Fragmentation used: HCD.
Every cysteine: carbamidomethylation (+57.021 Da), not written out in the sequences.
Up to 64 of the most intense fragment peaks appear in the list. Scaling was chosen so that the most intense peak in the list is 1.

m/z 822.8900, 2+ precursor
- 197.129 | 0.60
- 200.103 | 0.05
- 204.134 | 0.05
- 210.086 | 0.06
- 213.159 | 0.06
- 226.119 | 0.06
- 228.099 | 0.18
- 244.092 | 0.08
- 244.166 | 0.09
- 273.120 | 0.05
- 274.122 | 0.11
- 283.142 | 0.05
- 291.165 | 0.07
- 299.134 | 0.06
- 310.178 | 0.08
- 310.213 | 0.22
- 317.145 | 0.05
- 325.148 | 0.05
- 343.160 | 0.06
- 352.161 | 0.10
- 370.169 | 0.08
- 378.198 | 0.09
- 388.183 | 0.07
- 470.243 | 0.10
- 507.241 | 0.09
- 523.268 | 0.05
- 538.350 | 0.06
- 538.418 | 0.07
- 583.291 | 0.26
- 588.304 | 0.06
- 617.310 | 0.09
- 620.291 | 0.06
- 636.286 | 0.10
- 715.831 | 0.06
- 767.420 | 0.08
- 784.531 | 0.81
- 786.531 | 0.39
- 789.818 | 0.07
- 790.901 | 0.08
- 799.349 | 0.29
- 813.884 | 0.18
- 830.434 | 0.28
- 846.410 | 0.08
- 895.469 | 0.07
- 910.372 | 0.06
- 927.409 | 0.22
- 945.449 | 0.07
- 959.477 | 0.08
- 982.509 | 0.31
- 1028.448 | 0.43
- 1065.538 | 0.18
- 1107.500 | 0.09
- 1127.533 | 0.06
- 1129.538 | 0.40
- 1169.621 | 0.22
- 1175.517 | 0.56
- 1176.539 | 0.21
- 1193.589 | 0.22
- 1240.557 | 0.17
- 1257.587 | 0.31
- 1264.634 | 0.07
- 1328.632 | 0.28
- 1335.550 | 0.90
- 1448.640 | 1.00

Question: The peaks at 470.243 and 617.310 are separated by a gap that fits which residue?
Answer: Here the gap is 147.067, a match for phenylalanine (F) with its residue mass of 147.068.

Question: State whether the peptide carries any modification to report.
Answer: No.

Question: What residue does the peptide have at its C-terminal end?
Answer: The residue is lysine (K).

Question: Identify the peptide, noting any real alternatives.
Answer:
1) PVLCFTQYEESSGK - 99%

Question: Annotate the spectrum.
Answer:
  1448.640 y12
  1335.550 y11
  197.129 b2
  1175.517 y10
  1028.448 y9
  799.349 y7
  310.213 b3
  927.409 y8
  813.884 precursor-18^2
  274.122 int LC
  470.243 b4
  636.286 y6
  507.241 y5
  378.198 y4
  617.310 b5
  846.410 b7
  291.165 y3
  910.372 y8-17
  213.159 int VL
  204.134 y2

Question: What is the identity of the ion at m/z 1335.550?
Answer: Ion y11 is the peak at m/z 1335.550: the last 11 residues (CFTQYEESSGK), charge 1+.